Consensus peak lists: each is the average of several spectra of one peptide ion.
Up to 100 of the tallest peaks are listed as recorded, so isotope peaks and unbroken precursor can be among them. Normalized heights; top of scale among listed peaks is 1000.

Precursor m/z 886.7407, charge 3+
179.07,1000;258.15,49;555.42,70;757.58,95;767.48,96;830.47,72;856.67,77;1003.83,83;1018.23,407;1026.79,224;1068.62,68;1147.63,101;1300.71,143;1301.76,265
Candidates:
1. KIDTNGQGYQMGHLNVDYQFVAC(cam): 0.60
Fragment assignments:
y(1) 179.07
b(18)^2+ 1018.23
b(7) 757.58
b(5)-17 555.42

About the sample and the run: Taxonomy: Zea mays. Tandem mass spectra were obtained by HCD. The fragment scans are low resolution (about ±0.5 m/z).